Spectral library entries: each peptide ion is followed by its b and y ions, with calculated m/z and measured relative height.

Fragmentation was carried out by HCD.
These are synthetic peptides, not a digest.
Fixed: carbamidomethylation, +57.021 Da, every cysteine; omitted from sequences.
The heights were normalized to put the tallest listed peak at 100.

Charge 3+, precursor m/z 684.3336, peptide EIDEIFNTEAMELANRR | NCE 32
175.119 7 y1
243.134 6 b2
358.161 5 b3
480.756 7 y8++
487.203 3 b4
545.277 3 y9++
595.801 8 y10++
629.384 2 y5
652.822 26 y11++
726.357 100 y12++
782.899 39 y13++
847.420 23 y14++
904.933 59 y15++
960.504 2 y8
961.475 2 y16++

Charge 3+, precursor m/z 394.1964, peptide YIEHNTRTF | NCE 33
166.086 26 y1
267.134 4 y2
388.196 74 y6++
423.235 9 y3
452.717 9 y7++
509.259 13 y8++
524.283 28 y4
638.326 100 y5
775.385 37 y6
904.427 11 y7

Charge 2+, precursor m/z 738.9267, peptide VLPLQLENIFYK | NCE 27
147.113 2 y1
213.160 6 b2
310.176 3 y2
310.213 2 b3
457.245 3 y3
527.782 2 y8++
584.324 1 y9++
632.850 100 y10++
684.372 3 y5
689.392 4 y11++
813.414 5 y6
926.498 9 y7
1054.557 11 y8
1167.641 3 y9
1264.694 12 y10

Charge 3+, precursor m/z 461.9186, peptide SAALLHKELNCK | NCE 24
159.076 18 b2
230.114 5 b3
343.198 1 b4
396.208 2 y6++
421.186 1 y3
464.737 10 y7++
521.279 14 y8++
534.270 2 y4
577.821 17 y9++
613.340 100 y10++
648.858 13 y11++
663.313 3 y5
791.408 2 y6
928.467 1 y7

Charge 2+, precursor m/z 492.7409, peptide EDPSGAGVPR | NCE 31
175.119 2 y1
245.077 8 b2
272.172 18 y2
322.180 1 y7++
370.706 100 y8++
428.262 27 y4
499.299 12 y5
556.320 41 y6
643.352 47 y7
740.405 31 y8

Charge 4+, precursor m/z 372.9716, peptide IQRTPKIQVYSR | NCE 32
175.119 26 y1
199.629 2 b3++
213.111 3 y3++
242.150 8 b2
250.153 3 b4++
262.151 63 y2
298.679 2 b5++
362.727 14 b6++
398.251 6 b3
416.579 2 y10+++
419.269 11 b7++
425.214 100 y3
459.265 15 y11+++
483.298 8 b8++
495.790 2 y8++
499.299 9 b4
524.283 31 y4
596.352 2 b5
652.341 26 y5
724.446 15 b6
765.425 8 y6
893.520 1 y7

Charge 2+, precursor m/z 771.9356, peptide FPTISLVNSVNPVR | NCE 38
175.119 17 y1
245.128 31 b2
346.176 32 b3
371.240 17 y3
485.283 10 y4
584.352 6 y5
671.383 24 y6
785.426 47 y7
884.495 55 y8
997.579 41 y9
1084.611 100 y10
1197.695 31 y11
1298.743 40 y12

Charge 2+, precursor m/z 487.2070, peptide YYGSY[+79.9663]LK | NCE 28
147.113 11 y1
260.197 3 y2
327.134 6 b2
405.675 3 y6++
503.227 5 y3
590.259 6 y4
647.280 100 y5
810.343 37 y6

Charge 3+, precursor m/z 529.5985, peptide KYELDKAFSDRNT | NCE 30
120.066 27 y1
292.166 8 b2
370.172 10 y6++
389.211 3 b6++
390.210 15 y3
421.208 7 b3
424.729 20 b7++
469.738 18 y8++
498.263 8 b8++
505.237 17 y4
527.252 10 y9++
534.292 8 b4
583.794 20 y10++
592.269 94 y5
648.315 51 y11++
649.319 38 b5
677.344 6 b11++
729.847 100 y12++
734.365 3 b12++
739.337 93 y6
777.414 17 b6
810.374 48 y7
848.451 4 b7
938.469 7 y8
1053.496 6 y9
1166.580 3 y10

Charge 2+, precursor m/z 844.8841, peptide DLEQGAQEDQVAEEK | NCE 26
147.113 9 y1
229.118 40 b2
276.155 21 y2
358.161 22 b3
405.198 19 y3
476.235 49 y4
486.219 12 b4
538.249 3 y9++
543.241 10 b5
575.304 16 y5
614.278 17 b6
666.307 35 y12++
703.362 11 y6
730.829 15 y13++
742.337 7 b7
818.389 26 y7
871.379 7 b8
947.432 43 y8
1075.490 52 y9
1114.465 5 b10
1146.527 26 y10
1203.549 100 y11
1213.533 9 b11
1284.570 3 b12
1331.607 18 y12
1413.613 3 b13
1460.650 7 y13

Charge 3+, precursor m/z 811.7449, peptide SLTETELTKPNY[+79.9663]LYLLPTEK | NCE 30
147.113 9 y1
201.123 40 b2
276.155 6 y2
302.171 16 b3
431.214 5 b4
474.256 100 y4
587.340 27 y5
661.304 4 b6
700.424 16 y6
715.852 28 y11++
729.332 10 b12++
779.899 15 y12++
830.423 22 y13++
863.487 20 y7
886.965 31 y14++
951.487 18 y15++
1002.010 64 y16++
1003.531 16 b9
1066.532 16 y17++
1117.056 56 y18++
1430.697 24 y11